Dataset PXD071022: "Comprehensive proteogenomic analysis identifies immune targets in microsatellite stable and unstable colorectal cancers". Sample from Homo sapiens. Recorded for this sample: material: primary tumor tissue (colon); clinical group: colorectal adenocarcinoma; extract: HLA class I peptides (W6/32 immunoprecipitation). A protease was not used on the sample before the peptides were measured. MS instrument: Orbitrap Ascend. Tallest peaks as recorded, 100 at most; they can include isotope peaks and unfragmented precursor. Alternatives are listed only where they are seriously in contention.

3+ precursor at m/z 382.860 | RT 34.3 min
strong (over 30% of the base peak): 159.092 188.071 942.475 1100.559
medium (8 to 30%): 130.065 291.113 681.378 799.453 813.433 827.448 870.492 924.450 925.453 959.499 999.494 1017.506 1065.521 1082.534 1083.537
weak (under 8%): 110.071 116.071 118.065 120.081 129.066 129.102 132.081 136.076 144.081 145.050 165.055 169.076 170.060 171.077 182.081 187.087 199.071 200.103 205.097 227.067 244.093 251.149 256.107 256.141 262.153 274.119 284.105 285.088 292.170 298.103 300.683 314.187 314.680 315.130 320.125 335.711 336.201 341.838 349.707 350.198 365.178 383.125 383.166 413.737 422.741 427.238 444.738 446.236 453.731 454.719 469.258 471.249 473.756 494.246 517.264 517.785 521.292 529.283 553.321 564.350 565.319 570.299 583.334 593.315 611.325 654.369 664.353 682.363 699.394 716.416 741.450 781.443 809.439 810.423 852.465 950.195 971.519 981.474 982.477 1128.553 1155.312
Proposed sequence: ESRRVAQDW (almost certain)
PTMs: none
Formula: C48H75N17O16
Share of listed intensity explained: 35%
Backbone bonds with an ion: 5 of 8
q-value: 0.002
Source protein: MICOS complex subunit MIC60 (IMMT, Q16891)
Position in protein: 716-724
Taxon: Homo sapiens
Observed mass: 1145.558 Da
Order taken from the database: E1-R4
Marked peaks:
- y1, 205.097
- y2, 320.125
- b4, 529.283
- b5++, 314.680
- b6, 699.394
- b6++, 350.198
- b7, 827.448
- b8, 942.475
- y1-H2O, 187.087
- b2-H2O, 199.071
- b4-H2O++, 256.141
- b5-NH3, 611.325
- b6-H2O, 681.378
- b6-NH3, 682.363
- b7-H2O, 809.439
- b7-NH3, 810.423
- a7, 799.453
- internal-AQD, 315.130
- immonium W, 159.092